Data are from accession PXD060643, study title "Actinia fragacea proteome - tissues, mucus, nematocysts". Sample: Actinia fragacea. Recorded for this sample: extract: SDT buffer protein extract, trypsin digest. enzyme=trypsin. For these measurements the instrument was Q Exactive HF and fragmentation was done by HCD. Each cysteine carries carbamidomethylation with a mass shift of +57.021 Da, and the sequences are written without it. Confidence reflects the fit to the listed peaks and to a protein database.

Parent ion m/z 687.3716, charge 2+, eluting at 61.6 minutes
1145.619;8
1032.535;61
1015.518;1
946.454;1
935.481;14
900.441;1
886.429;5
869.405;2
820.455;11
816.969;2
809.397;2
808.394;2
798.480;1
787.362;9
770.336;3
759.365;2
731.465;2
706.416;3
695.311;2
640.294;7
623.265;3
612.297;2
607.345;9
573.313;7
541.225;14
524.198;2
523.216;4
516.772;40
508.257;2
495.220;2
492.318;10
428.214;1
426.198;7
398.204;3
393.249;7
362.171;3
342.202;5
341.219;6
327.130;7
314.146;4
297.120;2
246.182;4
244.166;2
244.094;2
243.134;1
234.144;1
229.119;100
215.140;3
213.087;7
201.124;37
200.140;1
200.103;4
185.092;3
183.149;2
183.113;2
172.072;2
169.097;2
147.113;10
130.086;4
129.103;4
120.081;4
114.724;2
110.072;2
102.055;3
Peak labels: 147.113 = y1, 246.182 = y2, 393.249 = y3, 492.318 = y4, 607.345 = y5, 706.416 = y6, 820.455 = y7, 935.481 = y8, 1032.535 = y9, 516.772 = y9++, 1145.619 = y10, 573.313 = y10++, 229.119 = b2, 342.202 = b3, 129.103 = y1-H2O, 130.086 = y1-NH3, 1015.518 = y9-NH3, 508.257 = y9-NH3++, 201.124 = a2, 185.092 = int PD-CO, 213.087 = int PD, 215.140 = int EL-CO, 243.134 = int EL, 327.130 = int PDN, 362.171 = int DVF, 426.198 = int PDNV, 428.214 = int NVDV, 541.225 = int PDNVD, 640.294 = int PDNVDV, 102.055 = immonium E, 120.081 = immonium F
Match: VELPDNVDVFVK 0.99
Modifications: none | Chemical formula: C63H100N14O20 | Monoisotopic mass: 1372.7238 Da | Mass error: +3.5 ppm | Matched intensity: 82% | Protein match: Large ribosomal subunit protein uL6 (LOC116300284, A0A6P8IC26) | Location: 10-21 | Order not shown by the fragments: V1-E2